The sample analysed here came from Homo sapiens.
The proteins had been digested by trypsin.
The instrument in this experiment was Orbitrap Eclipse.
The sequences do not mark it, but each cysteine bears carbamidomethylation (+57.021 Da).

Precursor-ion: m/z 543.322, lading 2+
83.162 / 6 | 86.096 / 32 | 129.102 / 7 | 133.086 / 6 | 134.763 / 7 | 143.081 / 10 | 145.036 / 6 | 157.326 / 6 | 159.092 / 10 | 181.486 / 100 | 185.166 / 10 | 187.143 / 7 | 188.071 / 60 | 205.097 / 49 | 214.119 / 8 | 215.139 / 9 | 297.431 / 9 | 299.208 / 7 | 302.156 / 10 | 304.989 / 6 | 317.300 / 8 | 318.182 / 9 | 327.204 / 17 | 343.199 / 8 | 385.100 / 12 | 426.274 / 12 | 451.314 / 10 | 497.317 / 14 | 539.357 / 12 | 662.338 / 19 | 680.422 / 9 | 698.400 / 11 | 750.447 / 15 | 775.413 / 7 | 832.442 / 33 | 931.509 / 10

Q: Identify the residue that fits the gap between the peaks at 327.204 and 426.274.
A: The peaks are 99.070 apart, matching valine (V) with residue mass 99.068.

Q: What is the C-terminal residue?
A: W = tryptophan.

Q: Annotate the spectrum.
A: 86.096 = L/I immonium | 143.081 = b2+ | 159.092 = W immonium | 205.097 = y1+ | 214.119 = b3+ | 299.208 = a4+ | 318.182 = y2+ | 327.204 = b4+ | 343.199 = LQT internal | 426.274 = b5+ | 539.357 = b6+ | 750.447 = b8-H2O+

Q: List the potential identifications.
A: AAALVLQTIW
Reliability: 0.99

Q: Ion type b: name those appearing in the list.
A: b2, b3, b4, b5 and b6.

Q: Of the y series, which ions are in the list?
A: y1 and y2.

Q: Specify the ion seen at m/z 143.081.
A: You are looking at b2+ at m/z 143.081, which corresponds to the first 2 residues (AA), charge 1+.

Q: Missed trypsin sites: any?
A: No site was missed.